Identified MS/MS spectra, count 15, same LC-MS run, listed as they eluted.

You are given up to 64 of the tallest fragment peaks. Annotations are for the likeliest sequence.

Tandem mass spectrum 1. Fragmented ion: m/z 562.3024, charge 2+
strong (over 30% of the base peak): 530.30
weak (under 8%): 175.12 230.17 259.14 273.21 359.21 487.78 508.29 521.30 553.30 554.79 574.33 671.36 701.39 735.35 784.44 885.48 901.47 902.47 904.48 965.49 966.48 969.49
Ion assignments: 175.12 y_1 | 359.21 b_1 | 735.35 b_4 | 259.14 y_2-NH3 | 701.39 y_6-CH4SO | 671.36 b_4-CH4SO | 784.44 b_5-CH4SO | 885.48 b_6-CH4SO | 530.30 p-CH4SO 2+ | 553.30 p-H2O 2+ | 230.17 intact tag
Candidate peptides: {"[TMT6plex]-ETM[Oxidation]QITR": "fairly confident, 90%"}

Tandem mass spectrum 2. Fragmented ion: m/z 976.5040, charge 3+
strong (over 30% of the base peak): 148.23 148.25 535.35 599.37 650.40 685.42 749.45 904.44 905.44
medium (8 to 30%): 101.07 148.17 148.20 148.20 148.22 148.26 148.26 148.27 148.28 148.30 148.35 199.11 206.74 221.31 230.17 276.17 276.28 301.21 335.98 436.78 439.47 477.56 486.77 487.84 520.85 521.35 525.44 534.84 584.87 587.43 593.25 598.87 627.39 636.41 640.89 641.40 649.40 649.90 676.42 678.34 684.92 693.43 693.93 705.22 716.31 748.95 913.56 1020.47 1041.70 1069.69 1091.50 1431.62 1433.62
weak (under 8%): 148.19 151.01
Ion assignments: 276.17 y_2 | 678.34 y_6 | 904.44 y_8 | 1431.62 y_13 | 716.31 y_13 2+ | 587.43 b_1 | 436.78 b_4 2+ | 534.84 b_6 2+ | 598.87 b_7 2+ | 649.40 b_8 2+ | 684.92 b_9 2+ | 748.95 b_10 2+ | 101.07 Imm-Q | 230.17 intact tag | 649.90 b_8 2+ iso1 | 650.40 b_8 2+ iso2 | 905.44 y_8 iso1
Candidate peptides: {"[TMT6plex]-K[TMT6plex]TPSPVQTAQPEDADPESSVETR": "fairly confident, 90%"}

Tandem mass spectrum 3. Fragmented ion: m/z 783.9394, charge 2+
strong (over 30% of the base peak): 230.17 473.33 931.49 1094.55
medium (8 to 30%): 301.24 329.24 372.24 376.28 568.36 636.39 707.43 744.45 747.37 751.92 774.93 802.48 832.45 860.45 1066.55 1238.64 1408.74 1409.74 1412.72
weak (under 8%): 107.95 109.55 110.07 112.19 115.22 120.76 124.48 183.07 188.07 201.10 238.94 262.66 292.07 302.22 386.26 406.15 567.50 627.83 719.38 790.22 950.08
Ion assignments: 376.28 y_1 | 473.33 y_2 | 636.39 y_3 | 707.43 y_4 | 1238.64 y_9 | 329.24 b_1 | 386.26 b_2 | 747.37 b_5 | 860.45 b_6 | 931.49 b_7 | 1094.55 b_8 | 301.24 a_1 | 832.45 a_6 | 1066.55 a_8 | 774.93 p-H2O 2+ | 230.17 intact tag
Candidate peptides: {"[TMT6plex]-VGC[Carbamidomethyl]SNIAYPK[TMT6plex]": "confident, 99%"}

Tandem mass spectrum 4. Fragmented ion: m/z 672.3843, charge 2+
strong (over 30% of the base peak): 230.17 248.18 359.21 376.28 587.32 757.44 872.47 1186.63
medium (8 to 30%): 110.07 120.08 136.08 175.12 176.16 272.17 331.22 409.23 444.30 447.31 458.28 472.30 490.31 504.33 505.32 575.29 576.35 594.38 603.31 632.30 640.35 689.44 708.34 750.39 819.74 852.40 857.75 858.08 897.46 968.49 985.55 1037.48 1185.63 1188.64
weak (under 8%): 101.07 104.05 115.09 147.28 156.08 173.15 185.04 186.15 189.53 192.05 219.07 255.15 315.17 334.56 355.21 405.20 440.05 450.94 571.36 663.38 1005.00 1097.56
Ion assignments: 376.28 y_1 | 447.31 y_2 | 594.38 y_3 | 355.21 y_4 2+ | 872.47 y_5 | 985.55 y_6 | 359.21 b_1 | 472.30 b_2 | 750.39 b_4 | 897.46 b_5 | 968.49 b_6 | 331.22 a_1 | 444.30 a_2 | 663.38 p-H2O 2+ | 120.08 Imm-F | 136.08 Imm-Y | 230.17 intact tag
Candidate peptides: {"[TMT6plex]-ELYDFAK[TMT6plex]": "confident, 99%"}

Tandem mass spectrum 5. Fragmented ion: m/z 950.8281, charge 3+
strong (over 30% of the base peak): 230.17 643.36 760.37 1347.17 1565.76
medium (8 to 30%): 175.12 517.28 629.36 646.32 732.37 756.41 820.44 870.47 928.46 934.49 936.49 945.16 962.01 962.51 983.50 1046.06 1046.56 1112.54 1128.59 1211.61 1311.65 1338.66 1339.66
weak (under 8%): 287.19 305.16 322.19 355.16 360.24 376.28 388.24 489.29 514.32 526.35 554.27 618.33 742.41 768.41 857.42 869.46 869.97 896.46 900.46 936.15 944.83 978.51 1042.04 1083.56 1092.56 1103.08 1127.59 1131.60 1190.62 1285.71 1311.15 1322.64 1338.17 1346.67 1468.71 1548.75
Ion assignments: 175.12 y_1 | 322.19 y_2 | 554.27 y_4 | 768.41 y_6 | 896.46 y_7 | 983.50 y_8 | 1112.54 y_9 | 1211.61 y_10 | 1339.66 y_11 | 1468.71 y_12 | 1565.76 y_13 | 962.01 y_14 2+ | 1046.06 y_16 2+ | 1103.08 y_17 2+ | 287.19 b_1 | 388.24 b_2 | 517.28 b_3 | 646.32 b_4 | 760.37 b_5 | 857.42 b_6 | 928.46 b_7 | 1285.71 b_8 | 643.36 b_8 2+ | 756.41 b_10 2+ | 820.44 b_11 2+ | 869.97 b_12 2+ | 934.49 b_13 2+ | 1042.04 b_15 2+ | 1092.56 b_16 2+ | 305.16 y_2-NH3 | 1322.64 y_11-NH3 | 1083.56 b_16-H2O 2+ | 1190.62 b_18-H2O 2+ | 360.24 a_2 | 489.29 a_3 | 618.33 a_4 | 732.37 a_5 | 900.46 a_7 | 944.83 p-H2O 3+ | 945.16 p-NH3 3+ | 355.16 internal PEQ | 526.35 internal PAK[TMT6plex] | 230.17 intact tag | 962.51 y_14 2+ iso1 | 1046.56 y_16 2+ iso1
Candidate peptides: {"[TMT6plex]-GTEENPAK[TMT6plex]PEQVESQTLTMFR": "confident, 99%"}

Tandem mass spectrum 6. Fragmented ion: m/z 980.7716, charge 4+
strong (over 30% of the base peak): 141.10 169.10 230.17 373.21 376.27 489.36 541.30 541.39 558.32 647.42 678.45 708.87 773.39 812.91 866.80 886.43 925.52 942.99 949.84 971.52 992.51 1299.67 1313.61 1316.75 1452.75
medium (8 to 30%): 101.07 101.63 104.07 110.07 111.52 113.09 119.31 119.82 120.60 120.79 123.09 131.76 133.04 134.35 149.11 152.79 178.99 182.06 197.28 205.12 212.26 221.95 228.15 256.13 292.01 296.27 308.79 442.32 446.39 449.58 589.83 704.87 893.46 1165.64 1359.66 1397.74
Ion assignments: 205.12 y_2 | 373.21 y_4 | 541.30 y_6 | 442.32 b_2 | 541.39 b_3 | 678.45 b_4 | 558.32 b_8 2+ | 708.87 b_11 2+ | 773.39 b_12 2+ | 886.43 b_14 2+ | 942.99 b_15 2+ | 992.51 b_16 2+ | 866.80 b_19 3+ | 1397.74 b_21 2+ | 812.91 b_13-H2O 2+ | 141.10 internal PA-CO | 169.10 internal PA | 256.13 internal PAS | 101.07 Imm-Q | 110.07 Imm-H | 230.17 intact tag
Candidate peptides: {"[TMT6plex]-VLVHPPQDGEDEPELVQK[TMT6plex]EPVAAAATAEPAPASV": "fairly confident, 90%"}

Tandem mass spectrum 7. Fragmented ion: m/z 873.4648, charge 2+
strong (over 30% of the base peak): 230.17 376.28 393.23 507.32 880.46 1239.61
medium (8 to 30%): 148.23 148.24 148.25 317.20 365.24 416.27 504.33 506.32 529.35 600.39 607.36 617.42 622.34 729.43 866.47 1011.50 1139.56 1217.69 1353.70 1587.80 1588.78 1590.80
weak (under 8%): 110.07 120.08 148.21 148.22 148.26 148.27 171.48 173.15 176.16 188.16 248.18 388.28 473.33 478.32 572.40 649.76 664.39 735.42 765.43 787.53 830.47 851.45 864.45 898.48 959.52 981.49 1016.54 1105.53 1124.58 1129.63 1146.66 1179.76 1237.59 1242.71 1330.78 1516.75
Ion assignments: 376.28 y_1 | 507.32 y_2 | 622.34 y_3 | 735.42 y_4 | 866.47 y_5 | 981.49 y_6 | 1139.56 y_8 | 1353.70 y_10 | 393.23 b_1 | 506.32 b_2 | 607.36 b_3 | 664.39 b_4 | 765.43 b_5 | 880.46 b_6 | 1011.50 b_7 | 1124.58 b_8 | 1239.61 b_9 | 365.24 a_1 | 478.32 a_2 | 864.45 p-H2O 2+ | 230.17 intact tag
Candidate peptides: {"[TMT6plex]-YITGTDMLDMK[TMT6plex]": "confident, 99%"}

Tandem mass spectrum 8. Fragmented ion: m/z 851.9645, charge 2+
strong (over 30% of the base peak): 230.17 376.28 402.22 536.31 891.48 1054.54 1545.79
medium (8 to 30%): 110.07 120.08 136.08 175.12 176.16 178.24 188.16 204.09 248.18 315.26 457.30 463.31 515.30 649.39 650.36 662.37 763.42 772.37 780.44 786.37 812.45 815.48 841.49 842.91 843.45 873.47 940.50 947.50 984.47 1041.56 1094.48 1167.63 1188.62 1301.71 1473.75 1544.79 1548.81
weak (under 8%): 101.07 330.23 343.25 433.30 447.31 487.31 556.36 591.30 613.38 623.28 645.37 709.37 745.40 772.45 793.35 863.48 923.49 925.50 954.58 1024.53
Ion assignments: 376.28 y_1 | 536.31 y_2 | 649.39 y_3 | 812.45 y_4 | 940.50 y_5 | 1041.56 y_6 | 1188.62 y_7 | 1301.71 y_8 | 402.22 b_2 | 515.30 b_3 | 662.37 b_4 | 763.42 b_5 | 891.48 b_6 | 1054.54 b_7 | 1167.63 b_8 | 923.49 y_5-NH3 | 1024.53 y_6-NH3 | 745.40 b_5-H2O | 873.47 b_6-H2O | 487.31 a_3 | 863.48 a_6 | 843.45 p-NH3 2+ | 101.07 Imm-Q | 120.08 Imm-F | 136.08 Imm-Y | 230.17 intact tag
Candidate peptides: {"[TMT6plex]-GDIFTQYIC[Carbamidomethyl]K[TMT6plex]": "confident, 99%"}

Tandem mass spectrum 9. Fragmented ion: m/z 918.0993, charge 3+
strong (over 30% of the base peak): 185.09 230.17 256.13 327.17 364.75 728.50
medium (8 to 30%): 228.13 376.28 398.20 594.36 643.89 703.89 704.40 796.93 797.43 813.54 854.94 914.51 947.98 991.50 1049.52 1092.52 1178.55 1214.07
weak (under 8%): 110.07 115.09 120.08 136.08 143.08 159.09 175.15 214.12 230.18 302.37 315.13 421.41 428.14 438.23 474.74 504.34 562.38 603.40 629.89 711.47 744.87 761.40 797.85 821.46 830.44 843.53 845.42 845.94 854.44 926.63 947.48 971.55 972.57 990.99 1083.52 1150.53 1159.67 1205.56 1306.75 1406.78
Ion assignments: 376.28 y_1 | 728.50 y_4 | 364.75 y_4 2+ | 843.53 y_5 | 972.57 y_6 | 1406.78 y_10 | 703.89 y_10 2+ | 761.40 y_11 2+ | 796.93 y_12 2+ | 854.44 y_13 2+ | 947.48 y_14 2+ | 990.99 y_15 2+ | 185.09 b_2 | 256.13 b_3 | 327.17 b_4 | 398.20 b_5 | 711.47 y_4-NH3 | 228.13 a_3 | 115.09 internal AA-CO | 143.08 internal AA | 214.12 internal AAA | 315.13 internal AAGD | 120.08 Imm-F | 159.09 Imm-W | 230.17 intact tag | 704.40 y_10 2+ iso1
Candidate peptides: {"[Acetyl]-AAAAAGDSDSWDADTFSVEDPVRK[TMT6plex]": "confident, 99%"}

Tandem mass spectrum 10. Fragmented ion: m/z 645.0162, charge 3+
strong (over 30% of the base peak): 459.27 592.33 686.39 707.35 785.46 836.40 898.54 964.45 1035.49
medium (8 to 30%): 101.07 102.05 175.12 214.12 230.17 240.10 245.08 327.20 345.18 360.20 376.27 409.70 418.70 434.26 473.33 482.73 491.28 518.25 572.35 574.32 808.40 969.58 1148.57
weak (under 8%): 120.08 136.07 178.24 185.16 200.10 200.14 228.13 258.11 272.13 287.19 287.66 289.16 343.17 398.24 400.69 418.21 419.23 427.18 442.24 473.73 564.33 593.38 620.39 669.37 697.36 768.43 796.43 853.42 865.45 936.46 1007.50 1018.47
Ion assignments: 175.12 y_1 | 289.16 y_2 | 360.20 y_3 | 459.27 y_4 | 572.35 y_5 | 686.39 y_6 | 785.46 y_7 | 898.54 y_8 | 969.58 y_9 | 287.19 b_1 | 434.26 b_2 | 491.28 b_3 | 592.33 b_4 | 707.35 b_5 | 836.40 b_6 | 964.45 b_7 | 1035.49 b_8 | 1148.57 b_9 | 272.13 y_2-NH3 | 343.17 y_3-NH3 | 442.24 y_4-NH3 | 669.37 y_6-NH3 | 768.43 y_7-NH3 | 574.32 b_4-H2O | 1018.47 b_8-NH3 | 564.33 a_4 | 808.40 a_6 | 936.46 a_7 | 1007.50 a_8 | 200.10 internal QA | 200.14 internal NI-CO | 214.12 internal VN | 228.13 internal NI | 240.10 internal EQ-H2O | 245.08 internal DE | 258.11 internal EQ | 327.20 internal IVN | 398.24 internal AIVN | 101.07 Imm-Q | 102.05 Imm-E | 120.08 Imm-F | 230.17 intact tag
Candidate peptides: {"[TMT6plex]-GFGTDEQAIVNIVANR": "confident, 99%"}

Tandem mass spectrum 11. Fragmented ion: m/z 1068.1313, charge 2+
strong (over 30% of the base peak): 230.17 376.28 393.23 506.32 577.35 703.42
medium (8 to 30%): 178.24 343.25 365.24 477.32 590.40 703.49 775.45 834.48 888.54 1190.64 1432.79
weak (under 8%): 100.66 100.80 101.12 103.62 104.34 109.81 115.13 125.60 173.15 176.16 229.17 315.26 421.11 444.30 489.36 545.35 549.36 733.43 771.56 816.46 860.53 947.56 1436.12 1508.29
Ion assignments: 376.28 y_1 | 489.36 y_2 | 590.40 y_3 | 703.49 y_4 | 343.25 b_1 | 444.30 b_2 | 545.35 b_3 | 733.43 b_5 | 834.48 b_6 | 947.56 b_7 | 1190.64 b_9 | 1432.79 b_11 | 816.46 b_6-H2O | 315.26 a_1 | 230.17 intact tag
Candidate peptides: {"[TMT6plex]-LTTSTTIENIEITIK[TMT6plex]": "confident, 99%"}

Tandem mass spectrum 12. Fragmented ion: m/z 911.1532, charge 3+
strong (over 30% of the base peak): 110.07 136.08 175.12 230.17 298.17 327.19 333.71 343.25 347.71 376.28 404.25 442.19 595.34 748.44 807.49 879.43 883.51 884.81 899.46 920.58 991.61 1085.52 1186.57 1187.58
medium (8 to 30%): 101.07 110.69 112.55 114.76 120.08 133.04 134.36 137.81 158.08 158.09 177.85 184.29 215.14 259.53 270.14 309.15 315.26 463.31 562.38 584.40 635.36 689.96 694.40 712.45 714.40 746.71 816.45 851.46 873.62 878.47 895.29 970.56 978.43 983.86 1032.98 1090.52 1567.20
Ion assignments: 175.12 y_1 | 899.46 y_7 | 1085.52 y_9 | 1186.57 y_10 | 343.25 b_1 | 595.34 b_3 | 298.17 b_3 2+ | 694.40 b_4 | 347.71 b_4 2+ | 807.49 b_5 | 404.25 b_5 2+ | 920.58 b_6 | 991.61 b_7 | 158.09 y_1-NH3 | 315.26 a_1 | 442.19 internal PGTAD | 110.07 Imm-H | 120.08 Imm-F | 136.08 Imm-Y | 230.17 intact tag | 1187.58 y_10 iso1
Candidate peptides: {"[TMT6plex]-LHDVLIAPGTADLTADVDFSYLR": "fairly confident, 90%"}

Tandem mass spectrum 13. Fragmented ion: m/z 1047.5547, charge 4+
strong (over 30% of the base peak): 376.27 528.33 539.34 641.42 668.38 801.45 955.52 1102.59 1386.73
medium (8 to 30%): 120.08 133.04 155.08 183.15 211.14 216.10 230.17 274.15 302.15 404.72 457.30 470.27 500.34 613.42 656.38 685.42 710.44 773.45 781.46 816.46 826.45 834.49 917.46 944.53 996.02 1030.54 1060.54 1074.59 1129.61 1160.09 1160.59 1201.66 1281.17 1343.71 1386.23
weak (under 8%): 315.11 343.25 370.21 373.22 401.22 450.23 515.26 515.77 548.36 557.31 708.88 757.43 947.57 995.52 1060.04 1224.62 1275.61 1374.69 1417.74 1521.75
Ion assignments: 376.27 y_1 | 539.34 y_2 | 668.38 y_3 | 781.46 y_4 | 944.53 y_5 | 1129.61 y_7 | 1374.69 y_9 | 995.52 y_12 2+ | 1060.04 y_13 2+ | 1160.09 y_15 2+ | 1224.62 y_16 2+ | 1281.17 y_17 2+ | 1386.23 y_19 2+ | 343.25 b_1 | 457.30 b_2 | 528.33 b_3 | 641.42 b_4 | 801.45 b_5 | 955.52 b_7 | 1102.59 b_8 | 1201.66 b_9 | 500.34 a_3 | 613.42 a_4 | 773.45 a_5 | 1074.59 a_8 | 155.08 internal PG | 183.15 internal PI-CO | 211.14 internal PI | 216.10 internal NT | 302.15 internal PGF | 315.11 internal C[Carbamidomethyl]PG | 515.26 internal PGFVN | 120.08 Imm-F | 133.04 Imm-C(cam) | 230.17 intact tag | 996.02 y_12 2+ iso1 | 1060.54 y_13 2+ iso1 | 1386.73 y_19 2+ iso1
Candidate peptides: {"[TMT6plex]-LNAIC[Carbamidomethyl]PGFVNTPILESIEK[TMT6plex]EENMGQYIEYK[TMT6plex]": "confident, 99%"}
Probable co-eluting peptide: [TMT6plex]-TPEVTC[Carbamidomethyl]LVVDLGPDDSNVQITWFVDNTEMHTAK[TMT6plex] (4+, m/z 1048.28): 548.36 y_3 | 557.31 b_3 | 656.38 b_4 | 685.42 y_4 | 757.43 b_5 | 917.46 b_6 | 1030.54 b_7 | 1160.59 y_8 | 1275.61 y_9 | 1343.71 b_10 | 1521.75 y_11

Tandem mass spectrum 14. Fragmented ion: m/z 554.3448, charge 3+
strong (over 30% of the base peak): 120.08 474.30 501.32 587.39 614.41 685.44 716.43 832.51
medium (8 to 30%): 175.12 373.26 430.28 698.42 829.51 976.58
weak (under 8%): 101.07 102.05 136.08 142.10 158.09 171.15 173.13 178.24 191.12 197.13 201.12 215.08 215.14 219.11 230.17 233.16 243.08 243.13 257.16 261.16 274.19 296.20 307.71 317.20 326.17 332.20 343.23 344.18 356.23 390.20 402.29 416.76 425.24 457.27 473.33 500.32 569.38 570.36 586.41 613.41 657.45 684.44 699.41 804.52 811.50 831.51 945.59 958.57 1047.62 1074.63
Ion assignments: 175.12 y_1 | 274.19 y_2 | 373.26 y_3 | 474.30 y_4 | 587.39 y_5 | 716.43 y_6 | 829.51 y_7 | 976.58 y_8 | 1047.62 y_9 | 317.20 b_1 | 430.28 b_2 | 501.32 b_3 | 614.41 b_4 | 685.44 b_5 | 832.51 b_6 | 945.59 b_7 | 1074.63 b_8 | 158.09 y_1-NH3 | 257.16 y_2-NH3 | 356.23 y_3-NH3 | 457.27 y_4-NH3 | 569.38 y_5-H2O | 570.36 y_5-NH3 | 698.42 y_6-H2O | 811.50 y_7-H2O | 958.57 y_8-H2O | 402.29 a_2 | 473.33 a_3 | 586.41 a_4 | 657.45 a_5 | 804.52 a_6 | 173.13 internal TV-CO | 191.12 internal AF-CO | 197.13 internal LT-H2O | 201.12 internal TV | 215.14 internal LT | 219.11 internal AF | 233.16 internal FL-CO | 243.13 internal LE | 261.16 internal FL | 326.17 internal ELT-H2O | 332.20 internal LAF | 344.18 internal ELT | 390.20 internal FLE | 102.05 Imm-E | 120.08 Imm-F | 230.17 intact tag
Candidate peptides: {"[TMT6plex]-SLALAFLELTVVR": "confident, 99%"}

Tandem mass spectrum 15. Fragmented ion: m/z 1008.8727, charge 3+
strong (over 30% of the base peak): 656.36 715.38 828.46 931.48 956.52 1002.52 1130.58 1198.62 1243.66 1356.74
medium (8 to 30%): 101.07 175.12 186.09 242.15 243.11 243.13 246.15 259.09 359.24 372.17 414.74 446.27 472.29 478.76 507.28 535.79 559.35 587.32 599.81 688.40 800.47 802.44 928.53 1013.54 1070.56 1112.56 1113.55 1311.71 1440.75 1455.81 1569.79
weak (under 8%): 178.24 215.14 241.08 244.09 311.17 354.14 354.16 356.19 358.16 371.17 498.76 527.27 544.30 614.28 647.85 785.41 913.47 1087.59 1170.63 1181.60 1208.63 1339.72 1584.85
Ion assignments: 175.12 y_1 | 246.15 y_2 | 359.24 y_3 | 446.27 y_4 | 559.35 y_5 | 688.40 y_6 | 802.44 y_7 | 931.48 y_8 | 1002.52 y_9 | 1130.58 y_10 | 1243.66 y_11 | 1356.74 y_12 | 1455.81 y_13 | 1584.85 y_14 | 472.29 b_2 | 587.32 b_3 | 715.38 b_4 | 828.46 b_5 | 956.52 b_6 | 1013.54 b_7 | 1070.56 b_8 | 1198.62 b_9 | 1311.71 b_10 | 1440.75 b_11 | 1569.79 b_12 | 785.41 y_7-NH3 | 913.47 y_8-H2O | 1112.56 y_10-H2O | 1113.55 y_10-NH3 | 1339.72 y_12-NH3 | 1181.60 b_9-NH3 | 800.47 a_5 | 928.53 a_6 | 1170.63 a_9 | 186.09 internal QG | 215.14 internal LE-CO | 241.08 internal EE-H2O | 242.15 internal QL | 243.11 internal QGG | 243.13 internal LE | 244.09 internal DQ | 259.09 internal EE | 354.16 internal LEE-H2O | 356.19 internal LQGG | 358.16 internal EEV | 371.17 internal QGGQ | 372.17 internal LEE | 101.07 Imm-Q
Candidate peptides: {"[TMT6plex]-LEDQLQGGQLEEVILQAENELSLAR": "confident, 99%"}

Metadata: The sample derives from Felis catus. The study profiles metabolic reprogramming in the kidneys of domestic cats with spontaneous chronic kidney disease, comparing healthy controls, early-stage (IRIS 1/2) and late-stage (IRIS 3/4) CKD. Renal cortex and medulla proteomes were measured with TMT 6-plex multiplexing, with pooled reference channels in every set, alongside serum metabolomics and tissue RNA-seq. Recorded for this sample: material: kidney cortex. The protein sample was treated with trypsin for digestion. Instrument used: Orbitrap Fusion Lumos.